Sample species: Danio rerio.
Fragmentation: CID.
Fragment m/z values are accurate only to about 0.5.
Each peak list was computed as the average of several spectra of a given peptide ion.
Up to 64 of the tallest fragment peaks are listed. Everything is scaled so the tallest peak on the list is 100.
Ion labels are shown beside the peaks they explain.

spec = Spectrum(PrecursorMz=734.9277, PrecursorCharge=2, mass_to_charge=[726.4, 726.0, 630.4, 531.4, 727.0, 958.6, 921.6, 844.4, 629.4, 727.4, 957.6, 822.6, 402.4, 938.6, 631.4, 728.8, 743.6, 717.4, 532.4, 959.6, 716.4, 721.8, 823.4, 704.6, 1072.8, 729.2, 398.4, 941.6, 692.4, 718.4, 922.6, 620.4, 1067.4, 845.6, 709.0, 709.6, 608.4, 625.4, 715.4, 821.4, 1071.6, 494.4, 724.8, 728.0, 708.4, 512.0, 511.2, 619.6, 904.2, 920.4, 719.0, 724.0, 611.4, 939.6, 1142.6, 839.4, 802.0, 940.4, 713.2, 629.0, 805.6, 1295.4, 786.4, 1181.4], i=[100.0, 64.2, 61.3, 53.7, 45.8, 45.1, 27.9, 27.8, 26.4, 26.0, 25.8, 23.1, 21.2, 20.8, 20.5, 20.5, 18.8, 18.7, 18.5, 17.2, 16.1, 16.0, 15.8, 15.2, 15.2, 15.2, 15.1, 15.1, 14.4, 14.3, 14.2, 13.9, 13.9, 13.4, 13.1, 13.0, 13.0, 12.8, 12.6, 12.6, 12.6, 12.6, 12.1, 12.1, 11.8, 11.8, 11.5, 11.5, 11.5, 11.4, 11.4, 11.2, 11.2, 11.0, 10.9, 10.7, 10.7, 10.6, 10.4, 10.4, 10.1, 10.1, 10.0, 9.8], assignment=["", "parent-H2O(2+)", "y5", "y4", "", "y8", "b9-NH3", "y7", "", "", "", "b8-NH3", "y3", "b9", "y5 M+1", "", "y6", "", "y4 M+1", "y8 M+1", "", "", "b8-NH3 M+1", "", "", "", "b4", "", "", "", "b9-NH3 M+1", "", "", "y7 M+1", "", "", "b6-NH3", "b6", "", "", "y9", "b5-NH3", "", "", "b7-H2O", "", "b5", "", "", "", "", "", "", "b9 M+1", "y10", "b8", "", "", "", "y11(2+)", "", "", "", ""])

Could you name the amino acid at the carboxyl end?
Arginine (R)

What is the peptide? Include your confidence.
{"VLNALNTLVENLR": "99%"}

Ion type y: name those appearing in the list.
y3, y4, y5, y6, y7, y8, y9, y10 and y11.